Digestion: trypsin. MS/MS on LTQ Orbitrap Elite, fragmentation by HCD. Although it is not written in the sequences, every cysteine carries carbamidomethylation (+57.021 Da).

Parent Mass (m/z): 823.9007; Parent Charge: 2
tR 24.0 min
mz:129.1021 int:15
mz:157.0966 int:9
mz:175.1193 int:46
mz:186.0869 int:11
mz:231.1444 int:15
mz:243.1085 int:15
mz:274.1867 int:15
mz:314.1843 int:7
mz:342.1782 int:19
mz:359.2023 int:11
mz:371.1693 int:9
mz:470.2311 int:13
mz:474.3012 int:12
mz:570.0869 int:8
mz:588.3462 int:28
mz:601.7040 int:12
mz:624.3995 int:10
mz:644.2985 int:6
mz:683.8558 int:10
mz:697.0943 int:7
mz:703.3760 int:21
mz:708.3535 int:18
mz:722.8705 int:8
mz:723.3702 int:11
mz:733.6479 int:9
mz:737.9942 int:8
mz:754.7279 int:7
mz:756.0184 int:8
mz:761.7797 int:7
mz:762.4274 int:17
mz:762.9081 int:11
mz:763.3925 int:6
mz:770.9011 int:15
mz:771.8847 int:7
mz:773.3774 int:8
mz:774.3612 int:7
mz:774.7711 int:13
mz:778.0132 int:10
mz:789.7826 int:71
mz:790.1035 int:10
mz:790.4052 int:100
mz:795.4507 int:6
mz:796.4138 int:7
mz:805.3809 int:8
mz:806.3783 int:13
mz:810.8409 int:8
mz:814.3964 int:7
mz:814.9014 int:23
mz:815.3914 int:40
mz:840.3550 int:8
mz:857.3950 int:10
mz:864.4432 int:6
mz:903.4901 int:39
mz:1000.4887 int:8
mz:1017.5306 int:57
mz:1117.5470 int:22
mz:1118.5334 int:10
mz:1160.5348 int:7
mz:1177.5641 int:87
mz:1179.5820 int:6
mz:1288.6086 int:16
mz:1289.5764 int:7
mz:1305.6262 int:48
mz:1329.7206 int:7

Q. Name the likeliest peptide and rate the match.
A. VGGQQCNLSDNSLVR
Match probability: 99%

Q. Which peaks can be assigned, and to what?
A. 175.12 y1 | 274.19 y2 | 474.30 y4 | 588.35 y5 | 703.38 y6 | 790.41 y7 | 903.49 y8 | 1017.53 y9 | 1177.56 y10 | 1305.63 y11 | 774.36 y14^2+ | 157.10 b2 | 342.18 b4 | 470.23 b5 | 857.40 b8 | 773.38 y7-NH3 | 1160.53 y10-NH3 | 1288.61 y11-NH3 | 840.36 b8-NH3 | 129.10 a2 | 314.18 a4 | 814.90 prec-H2O^2+ | 815.39 prec-NH3^2+ | 186.09 internal GQ | 243.11 internal GGQ | 371.17 internal GGQQ

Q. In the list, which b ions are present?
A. b2, b4, b5 and b8.

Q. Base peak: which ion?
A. That's y7 at m/z 790.4052, in other words the last 7 residues (SDNSLVR), charge 1+.